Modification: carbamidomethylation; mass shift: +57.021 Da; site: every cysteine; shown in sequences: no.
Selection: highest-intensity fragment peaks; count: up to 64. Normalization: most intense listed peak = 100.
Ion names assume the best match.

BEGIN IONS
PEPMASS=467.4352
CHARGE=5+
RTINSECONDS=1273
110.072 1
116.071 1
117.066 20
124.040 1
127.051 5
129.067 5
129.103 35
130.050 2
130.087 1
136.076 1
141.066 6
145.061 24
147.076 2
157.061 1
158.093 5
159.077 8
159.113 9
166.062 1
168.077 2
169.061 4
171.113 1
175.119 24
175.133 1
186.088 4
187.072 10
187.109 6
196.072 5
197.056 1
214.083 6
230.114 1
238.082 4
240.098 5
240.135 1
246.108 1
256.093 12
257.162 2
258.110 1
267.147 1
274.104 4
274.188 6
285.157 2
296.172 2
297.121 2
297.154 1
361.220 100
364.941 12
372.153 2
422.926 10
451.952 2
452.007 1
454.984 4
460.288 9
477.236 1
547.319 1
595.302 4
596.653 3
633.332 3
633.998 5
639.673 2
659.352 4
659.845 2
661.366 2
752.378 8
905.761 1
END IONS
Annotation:
117.066  a_2
127.051  b_2-H2O
145.061  b_2
158.093  y_1-NH3
159.077  GE-CO internal
159.113  SV-CO internal
169.061  GE-H2O internal
175.119  y_1
186.088  QG internal
187.072  GE internal
187.109  SV internal
214.083  b_3-H2O
230.114  EQ-CO internal
240.098  EQ-H2O internal
256.093  SGE-H2O internal
257.162  y_2-NH3
258.110  EQ internal
274.104  SGE internal
274.188  y_2
285.157  QGV internal
361.220  y_3
372.153  GEQG internal
460.288  y_4
547.319  y_5
595.302  y_11++
596.653  y_17+++
659.352  y_12++
661.366  y_6
752.378  y_14++
Proposed sequence: GSSGEQGVKGEKGERGENSVSVR, confident
Modified residues: none
Error: +1.2 ppm
Explained intensity: 70%
Protein match: Macrophage receptor MARCO (MARCO, Q9UEW3)
Protein positions: 403-425
Order not shown by the fragments: G1-S2, S3-Q6, G7-K9, G10-E11, G13-E17

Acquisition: Taxonomy: Homo sapiens. The enzyme used for digestion was trypsin. Note that fragmentation was by HCD.